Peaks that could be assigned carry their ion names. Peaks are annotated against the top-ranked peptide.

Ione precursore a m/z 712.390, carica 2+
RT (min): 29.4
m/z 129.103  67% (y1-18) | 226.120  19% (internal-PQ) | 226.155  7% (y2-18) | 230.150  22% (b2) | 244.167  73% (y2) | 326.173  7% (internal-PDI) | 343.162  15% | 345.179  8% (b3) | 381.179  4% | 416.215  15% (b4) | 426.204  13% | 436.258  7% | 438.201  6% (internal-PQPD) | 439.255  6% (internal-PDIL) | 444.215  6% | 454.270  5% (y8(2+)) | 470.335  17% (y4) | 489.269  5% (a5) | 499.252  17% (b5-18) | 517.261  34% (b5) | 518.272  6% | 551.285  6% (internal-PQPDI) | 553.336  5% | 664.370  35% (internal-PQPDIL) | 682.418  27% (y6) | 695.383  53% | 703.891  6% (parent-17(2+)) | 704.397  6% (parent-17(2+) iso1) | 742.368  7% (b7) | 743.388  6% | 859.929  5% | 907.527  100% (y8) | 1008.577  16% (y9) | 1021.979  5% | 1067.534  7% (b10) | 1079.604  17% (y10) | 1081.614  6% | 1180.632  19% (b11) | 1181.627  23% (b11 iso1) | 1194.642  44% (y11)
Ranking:
- TKDATPQPDILPK, probability 99%
Modified residues: none | Formula: C63H106N16O21 | Explained intensity: 82% | Backbone bonds with an ion: 8 of 12 | Source protein: Zinc finger protein 114 (ZNF114, Q8NC26) | Taxon: Homo sapiens | Neutral mass: 1422.765 Da | Stretches of unproven order: T1-K2, P6-Q7, P8-D9, P12-K13

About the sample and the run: Origin (species): Homo sapiens. The peptides result from digestion with trypsin. Tandem mass spectra were obtained by HCD.